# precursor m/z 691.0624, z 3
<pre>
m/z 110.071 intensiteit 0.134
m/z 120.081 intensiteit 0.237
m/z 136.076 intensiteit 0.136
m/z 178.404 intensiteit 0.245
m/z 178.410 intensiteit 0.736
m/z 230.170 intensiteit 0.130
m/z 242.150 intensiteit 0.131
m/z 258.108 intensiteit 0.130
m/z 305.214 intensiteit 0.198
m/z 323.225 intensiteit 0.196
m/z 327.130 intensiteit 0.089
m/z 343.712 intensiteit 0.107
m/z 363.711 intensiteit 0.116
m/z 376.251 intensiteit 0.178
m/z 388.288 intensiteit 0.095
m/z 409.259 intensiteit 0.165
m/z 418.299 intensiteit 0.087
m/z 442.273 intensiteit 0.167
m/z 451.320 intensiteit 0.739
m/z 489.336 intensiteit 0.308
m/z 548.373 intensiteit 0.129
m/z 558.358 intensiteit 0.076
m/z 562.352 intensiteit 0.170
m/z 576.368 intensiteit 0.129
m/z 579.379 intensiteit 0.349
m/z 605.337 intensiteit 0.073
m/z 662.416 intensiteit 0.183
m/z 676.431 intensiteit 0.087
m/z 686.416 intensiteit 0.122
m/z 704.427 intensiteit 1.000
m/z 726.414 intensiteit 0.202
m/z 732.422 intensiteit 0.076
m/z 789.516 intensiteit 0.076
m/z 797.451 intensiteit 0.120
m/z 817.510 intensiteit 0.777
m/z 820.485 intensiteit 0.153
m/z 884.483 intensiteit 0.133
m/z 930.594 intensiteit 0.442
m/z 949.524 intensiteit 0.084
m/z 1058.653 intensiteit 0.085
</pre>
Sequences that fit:
- (tmtpro)-AISQILQESAM(ox)QK(tmtpro): 0.99
PTMs: a TMTpro tag on the N-terminus, oxidation on M11 and a TMTpro tag on K13
Error: +0.7 ppm
Share of listed intensity explained: 70%
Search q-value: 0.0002
Organism: Homo sapiens
Neutral mass: 2070.165 Da
Explained peaks:
<pre>
m/z 110.071 intensiteit 0.134 (none)
m/z 120.081 intensiteit 0.237 (none)
m/z 136.076 intensiteit 0.136 (none)
m/z 178.404 intensiteit 0.245 (none)
m/z 178.410 intensiteit 0.736 (none)
m/z 230.170 intensiteit 0.130 (none)
m/z 242.150 intensiteit 0.131 (internal QI)
m/z 258.108 intensiteit 0.130 (internal QE)
m/z 305.214 intensiteit 0.198 (whole tag)
m/z 323.225 intensiteit 0.196 (none)
m/z 327.130 intensiteit 0.089 (none)
m/z 343.712 intensiteit 0.107 (none)
m/z 363.711 intensiteit 0.116 (y3++)
m/z 376.251 intensiteit 0.178 (b1+)
m/z 388.288 intensiteit 0.095 (none)
m/z 409.259 intensiteit 0.165 (none)
m/z 418.299 intensiteit 0.087 (none)
m/z 442.273 intensiteit 0.167 (none)
m/z 451.320 intensiteit 0.739 (y1+)
m/z 489.336 intensiteit 0.308 (b2+)
m/z 548.373 intensiteit 0.129 (a3+)
m/z 558.358 intensiteit 0.076 (b3-H2O+)
m/z 562.352 intensiteit 0.170 (y2-NH3+)
m/z 576.368 intensiteit 0.129 (b3+)
m/z 579.379 intensiteit 0.349 (y2+)
m/z 605.337 intensiteit 0.073 (none)
m/z 662.416 intensiteit 0.183 (y3-CH4SO+)
m/z 676.431 intensiteit 0.087 (a4+)
m/z 686.416 intensiteit 0.122 (b4-H2O+)
m/z 704.427 intensiteit 1.000 (b4+)
m/z 726.414 intensiteit 0.202 (y3+)
m/z 732.422 intensiteit 0.076 (none)
m/z 789.516 intensiteit 0.076 (a5+)
m/z 797.451 intensiteit 0.120 (y4+)
m/z 817.510 intensiteit 0.777 (b5+)
m/z 820.485 intensiteit 0.153 (y5-CH4SO+)
m/z 884.483 intensiteit 0.133 (y5+)
m/z 930.594 intensiteit 0.442 (b6+)
m/z 949.524 intensiteit 0.084 (y6-CH4SO+)
m/z 1058.653 intensiteit 0.085 (b7+)
</pre>

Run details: Species: Homo sapiens. Sample details: strain: HCT116; material: cell lysate; extract: soluble fraction after 48-58 °C heat gradient; multiplexed treatments: water control, O-acetyl-ADP-ribose, ADP-ribose, nicotinamide, NAD, AMP (1 mM each). The protein sample was treated with trypsin for digestion. The peptide ions were fragmented by HCD; the mass spectrometer was Orbitrap Fusion Lumos.